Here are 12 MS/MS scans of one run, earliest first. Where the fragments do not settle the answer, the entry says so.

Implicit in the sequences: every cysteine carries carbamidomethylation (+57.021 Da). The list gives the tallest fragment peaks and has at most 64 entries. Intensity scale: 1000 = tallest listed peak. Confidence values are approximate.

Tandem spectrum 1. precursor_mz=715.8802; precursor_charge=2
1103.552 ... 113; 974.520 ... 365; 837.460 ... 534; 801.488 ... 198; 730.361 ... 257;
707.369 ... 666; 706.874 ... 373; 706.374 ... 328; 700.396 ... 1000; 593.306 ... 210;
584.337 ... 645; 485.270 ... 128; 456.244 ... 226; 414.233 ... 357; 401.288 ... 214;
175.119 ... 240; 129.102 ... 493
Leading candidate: PTKEHHPSDLIR via the M+1 peak
Probability: 99%
Theoretical neutral mass: 1428.7474 Da; Protein: Flagellar assembly protein FliH (fliH, Q88ET6); Neutral mass: 1429.746 Da (M+1 peak); Residues whose order the peaks leave open: P1-K3, P7-D9
Fragment annotation:
175.12 → y1 +R
401.29 → y3 +LI
700.40 → y6 +PSD
837.46 → y7 +H
974.52 → y8 +H
1103.55 → y9 +E
456.24 → b4
593.31 → b5 +H
730.36 → b6 +H
706.37 → precursor-H2O^2+
706.87 → precursor-NH3^2+
707.37 → precursor-NH3^2+ isotope

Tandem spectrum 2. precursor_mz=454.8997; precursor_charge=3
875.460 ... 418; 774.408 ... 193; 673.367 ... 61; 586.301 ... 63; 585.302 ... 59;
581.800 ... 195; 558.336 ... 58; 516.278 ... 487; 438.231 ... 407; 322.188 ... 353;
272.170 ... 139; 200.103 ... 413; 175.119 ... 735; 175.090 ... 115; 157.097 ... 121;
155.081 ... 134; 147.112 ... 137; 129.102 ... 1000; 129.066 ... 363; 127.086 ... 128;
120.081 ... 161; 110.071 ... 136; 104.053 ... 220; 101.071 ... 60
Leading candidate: AGAMGVTTDGRPTK via the M+1 peak
Probability: 99%
Theoretical neutral mass: 1360.6769 Da; Protein: Heat shock protein 15 (hslR, Q88R83); Neutral mass: 1361.677 Da (M+1 peak); Residues whose order the peaks leave open: A1-G2, G5-V6, G10-T13
Fragment annotation:
147.11 → y1 +K
558.34 → y5
673.37 → y6 +D
774.41 → y7 +T
875.46 → y8 +T
438.23 → y8^2+
516.28 → y10^2+ +GV
581.80 → y11^2+ +M
129.07 → b2 +AG
200.10 → b3 +A
129.10 → y1-H2O
101.07 → a2
157.10 → internal GV
104.05 → imm M

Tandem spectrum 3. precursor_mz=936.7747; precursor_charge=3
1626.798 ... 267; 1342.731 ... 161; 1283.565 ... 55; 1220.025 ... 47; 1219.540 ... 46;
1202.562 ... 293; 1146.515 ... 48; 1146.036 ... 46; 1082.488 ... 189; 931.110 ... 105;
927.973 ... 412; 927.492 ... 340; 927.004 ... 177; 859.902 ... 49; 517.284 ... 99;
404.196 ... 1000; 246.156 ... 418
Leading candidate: KLQTAESSEDGMRANQPTMTNIPCK via the M+1 peak
Probability: 90%
Theoretical neutral mass: 2806.3048 Da; Protein: DNA topoisomerase 1 (topA, Q88KZ9); Neutral mass: 2807.302 Da (M+1 peak); Residues whose order the peaks leave open: K1-L2, T4-D10, M12-N21, P23-K25
Fragment annotation:
404.20 → y3 +PCK
517.28 → y4 +I
859.90 → y15^2+
1219.54 → y22^2+
1283.57 → y23^2+ +Q
1146.52 → b11
1146.04 → b21^2+
1202.56 → b22^2+ +I

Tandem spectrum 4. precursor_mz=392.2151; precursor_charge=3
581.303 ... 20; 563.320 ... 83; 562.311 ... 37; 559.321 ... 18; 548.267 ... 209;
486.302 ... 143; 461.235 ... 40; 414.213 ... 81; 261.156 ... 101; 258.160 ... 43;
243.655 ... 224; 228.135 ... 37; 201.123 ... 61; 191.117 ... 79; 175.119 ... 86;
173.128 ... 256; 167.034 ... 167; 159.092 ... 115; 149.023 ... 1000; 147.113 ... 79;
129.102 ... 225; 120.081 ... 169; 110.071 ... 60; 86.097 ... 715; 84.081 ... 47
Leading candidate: WVGAVLSAENK via the M+1 peak
Probability: 99%
Theoretical neutral mass: 1172.6190 Da; Protein: dTDP-4-dehydrorhamnose 3,5-epimerase (rfbC, Q88LZ4); Neutral mass: 1173.623 Da (M+1 peak); Residues whose order the peaks leave open: W1-A4, V5-L6, A8-E9
Fragment annotation:
147.11 → y1 +K
261.16 → y2 +N
461.24 → y4 +AE
548.27 → y5 +S
414.21 → b4
129.10 → y1-H2O
258.16 → a2
228.14 → internal VGA
84.08 → imm K-NH3
86.10 → imm L/I
159.09 → imm W

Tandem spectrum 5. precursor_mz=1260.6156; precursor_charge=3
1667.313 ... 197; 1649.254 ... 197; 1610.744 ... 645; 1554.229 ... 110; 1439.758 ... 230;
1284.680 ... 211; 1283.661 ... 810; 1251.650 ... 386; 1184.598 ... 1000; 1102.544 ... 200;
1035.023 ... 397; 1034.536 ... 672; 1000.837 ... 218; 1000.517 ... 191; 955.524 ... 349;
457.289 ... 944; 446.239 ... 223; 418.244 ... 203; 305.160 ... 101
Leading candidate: GAGFLLNDEMDDFSAKPGAANAFGVVGGDANAIEPGKR via the M+1 peak
Probability: 55%
Neutral mass: 3778.825 Da (M+1 peak)
Fragment annotation:
457.29 → y4
955.52 → y9
1184.60 → y12 +GGD
1283.66 → y13 +V
1439.76 → y15 +GV
1034.54 → y22^2+
1610.74 → y32^2+
1667.31 → y33^2+ +L
446.24 → b5
418.24 → a5

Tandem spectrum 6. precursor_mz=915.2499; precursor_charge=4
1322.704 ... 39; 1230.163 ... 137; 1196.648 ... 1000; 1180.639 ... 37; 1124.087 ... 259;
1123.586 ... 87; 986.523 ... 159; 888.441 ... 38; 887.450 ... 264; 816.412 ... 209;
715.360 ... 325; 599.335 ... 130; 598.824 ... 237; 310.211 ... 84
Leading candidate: WAAALGEKNAAIVACQQKLIDLETETGLTVAEIK via the M+3 peak
Probability: 60%
Neutral mass: 3656.970 Da (M+3 peak)
Fragment annotation:
1180.64 → y21^2+
1230.16 → y22^2+ +V
1196.65 → b12
598.82 → b12^2+

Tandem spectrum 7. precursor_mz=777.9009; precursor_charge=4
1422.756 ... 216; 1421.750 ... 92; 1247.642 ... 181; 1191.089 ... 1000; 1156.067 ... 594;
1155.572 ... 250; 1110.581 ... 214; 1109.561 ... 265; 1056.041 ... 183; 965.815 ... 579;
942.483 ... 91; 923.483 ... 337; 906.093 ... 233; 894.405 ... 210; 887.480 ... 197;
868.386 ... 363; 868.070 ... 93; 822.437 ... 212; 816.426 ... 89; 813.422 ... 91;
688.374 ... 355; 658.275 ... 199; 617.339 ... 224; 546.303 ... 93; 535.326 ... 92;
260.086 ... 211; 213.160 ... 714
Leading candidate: VLADSGAIAAEELSHARDDLSVAQAAVNSAR via the M+1 peak
Probability: 90%
Theoretical neutral mass: 3106.5643 Da; Protein: Multidrug efflux transport system-membrane fusion protein (emrA, Q88H16); Neutral mass: 3107.574 Da (M+1 peak); Residues whose order the peaks leave open: V1-L2, A3-A7, A10-H15, A16-V22, V27-R31
Fragment annotation:
546.30 → y5
617.34 → y6 +A
688.37 → y7 +A
816.43 → y8 +Q
887.48 → y9 +A
822.44 → y16^2+
1155.57 → y22^2+
1191.09 → y23^2+ +A
1247.64 → y24^2+ +I
965.82 → y29^3+
213.16 → b2 +VL
813.42 → y16-H2O^2+
1109.56 → b12-H2O
1156.07 → y22^2+ isotope

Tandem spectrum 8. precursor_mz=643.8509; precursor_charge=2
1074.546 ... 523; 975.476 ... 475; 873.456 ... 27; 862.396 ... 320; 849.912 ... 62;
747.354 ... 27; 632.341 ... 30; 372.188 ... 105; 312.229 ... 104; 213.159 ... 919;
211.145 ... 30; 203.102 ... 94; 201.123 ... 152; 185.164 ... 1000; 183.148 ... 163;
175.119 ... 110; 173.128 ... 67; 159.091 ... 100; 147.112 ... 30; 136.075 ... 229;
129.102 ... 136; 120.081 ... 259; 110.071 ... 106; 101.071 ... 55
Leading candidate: VLVIDDFLAN[-17.0265]GK
Probability: 70%
Neutral mass: 1285.687 Da
Fragment annotation:
147.11 → y1 +K
372.19 → y4 +AN[-17.0265]G
632.34 → y6 +FL
862.40 → y8 +DD
975.48 → y9 +I
1074.55 → y10 +V
213.16 → b2 +VL
312.23 → b3 +V
129.10 → y1-H2O
185.16 → a2
120.08 → imm F

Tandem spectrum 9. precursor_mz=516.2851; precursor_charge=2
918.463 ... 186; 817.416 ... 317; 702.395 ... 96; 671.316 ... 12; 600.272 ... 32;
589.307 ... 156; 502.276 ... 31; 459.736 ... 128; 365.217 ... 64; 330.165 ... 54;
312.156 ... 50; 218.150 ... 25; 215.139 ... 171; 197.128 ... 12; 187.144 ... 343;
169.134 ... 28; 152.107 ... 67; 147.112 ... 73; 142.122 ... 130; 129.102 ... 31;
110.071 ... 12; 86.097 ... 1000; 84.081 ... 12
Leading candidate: LTDLSHFAK
Probability: 90%
Theoretical neutral mass: 1030.5447 Da; Error: +10.6 ppm; Protein: Aminoacrylate/iminopropionate hydrolase/deaminase (ridA, Q88C80); Neutral mass: 1030.556 Da; Cleavage: one end was not made by the enzyme; Residues whose order the peaks leave open: none
Fragment annotation:
147.11 → y1 +K
218.15 → y2 +A
365.22 → y3 +F
502.28 → y4 +H
589.31 → y5 +S
702.40 → y6 +L
817.42 → y7 +D
918.46 → y8 +T
459.74 → y8^2+
215.14 → b2 +LT
330.17 → b3 +D
129.10 → y1-H2O
197.13 → b2-H2O
312.16 → b3-H2O
187.14 → a2
84.08 → imm K-NH3
86.10 → imm L/I
110.07 → imm H

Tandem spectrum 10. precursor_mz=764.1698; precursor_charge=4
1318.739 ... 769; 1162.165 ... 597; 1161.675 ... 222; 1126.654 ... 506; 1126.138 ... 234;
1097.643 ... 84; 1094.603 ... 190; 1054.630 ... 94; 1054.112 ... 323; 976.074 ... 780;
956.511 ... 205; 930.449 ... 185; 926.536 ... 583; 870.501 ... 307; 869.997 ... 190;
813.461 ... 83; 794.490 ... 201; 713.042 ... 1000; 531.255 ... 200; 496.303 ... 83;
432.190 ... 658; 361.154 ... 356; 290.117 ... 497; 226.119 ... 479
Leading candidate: AAM[+15.9949]AAVAEAGSGVVLLLGHPLDGDVLLAHIR via the M+1 peak
Probability: 90%
Theoretical neutral mass: 3051.6539 Da; Protein: 3,4-dihydroxy-2-butanone 4-phosphate synthase (ribAB-I, Q88QH7); Neutral mass: 3052.650 Da (M+1 peak); Residues whose order the peaks leave open: A1-M3, A7-E8, G12-V13, L17-H19, P20-L27, A28-R31
Fragment annotation:
496.30 → y4
1318.74 → y12
813.46 → y15^2+ +LGH
870.00 → y16^2+ +L
926.54 → y17^2+ +L
976.07 → y18^2+ +V
1054.11 → y20^2+ +GV
1097.64 → y21^2+ +S
1126.14 → y22^2+ +G
1161.68 → y23^2+ +A
290.12 → b3 +AAM[+15.9949]
361.15 → b4 +A
432.19 → b5 +A
531.26 → b6 +V
226.12 → b3-CH4SO
870.50 → y16^2+ isotope

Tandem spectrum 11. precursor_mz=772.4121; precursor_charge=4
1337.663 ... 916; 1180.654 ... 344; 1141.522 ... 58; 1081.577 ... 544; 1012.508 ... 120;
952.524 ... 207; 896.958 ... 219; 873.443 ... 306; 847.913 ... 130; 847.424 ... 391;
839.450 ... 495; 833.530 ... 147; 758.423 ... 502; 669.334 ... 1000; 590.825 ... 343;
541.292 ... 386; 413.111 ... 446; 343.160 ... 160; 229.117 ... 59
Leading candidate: VRLPCGGVLEVLVENLPVECEVQAHLR via the M+1 peak
Probability: 90%
Theoretical neutral mass: 3084.6212 Da; Protein: Xanthine dehydrogenase accessory factor (PP_4231, Q88F67); Neutral mass: 3085.619 Da (M+1 peak); Residues whose order the peaks leave open: V1-V8, E14-L16, P17-V18, C20-R27
Fragment annotation:
1012.51 → y8
1141.52 → y9 +E
1337.66 → y11 +PV
669.33 → y11^2+
847.42 → y14^2+ +ENL
896.96 → y15^2+ +V
839.45 → b8
952.52 → b9 +L
1081.58 → b10 +E
541.29 → b10^2+
1180.65 → b11 +V
590.83 → b11^2+
229.12 → internal EV
343.16 → internal VEN

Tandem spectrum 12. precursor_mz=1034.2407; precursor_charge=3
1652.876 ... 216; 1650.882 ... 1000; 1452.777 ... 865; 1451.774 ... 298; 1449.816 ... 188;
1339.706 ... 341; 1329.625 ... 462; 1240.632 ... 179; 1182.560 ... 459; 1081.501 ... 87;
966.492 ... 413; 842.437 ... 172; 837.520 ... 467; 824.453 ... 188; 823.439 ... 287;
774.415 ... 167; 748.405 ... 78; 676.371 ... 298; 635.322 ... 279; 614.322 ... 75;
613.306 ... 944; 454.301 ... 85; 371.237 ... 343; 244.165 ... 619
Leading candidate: FSQHIPGKATVGLLPTIVEDSLNDLPIPK via the M+1 peak
Probability: 90%
Theoretical neutral mass: 3098.7016 Da; Protein: Glycine--tRNA ligase beta subunit (glyS, Q88RR9); Neutral mass: 3099.700 Da (M+1 peak); Residues whose order the peaks leave open: F1-I5, P6-L14, P15-T16, E19-L25, P26-I27, P28-K29
Fragment annotation:
244.17 → y2 +PK
454.30 → y4 +PI
1240.63 → y11
1339.71 → y12 +V
1452.78 → y13 +I
1650.88 → y15 +PT
613.31 → b5
1449.82 → b14
824.45 → b16^2+ +PT

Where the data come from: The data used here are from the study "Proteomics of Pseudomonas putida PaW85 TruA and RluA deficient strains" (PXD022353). The biological material was derived from Pseudomonas putida KT2440. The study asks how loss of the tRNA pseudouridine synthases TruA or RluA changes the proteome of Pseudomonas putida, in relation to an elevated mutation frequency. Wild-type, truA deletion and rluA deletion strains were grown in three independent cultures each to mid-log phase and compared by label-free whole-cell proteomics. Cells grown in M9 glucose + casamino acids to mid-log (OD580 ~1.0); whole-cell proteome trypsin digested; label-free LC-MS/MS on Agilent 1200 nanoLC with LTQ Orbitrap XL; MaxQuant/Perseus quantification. Sample conditions: strain: PaW85 (KT2440 isogenic); material: whole cells; genotype: truA deletion; medium: M9 glucose + casamino acids; time: mid-log phase. Proteolysis: trypsin. The instrument in this experiment was LTQ Orbitrap XL.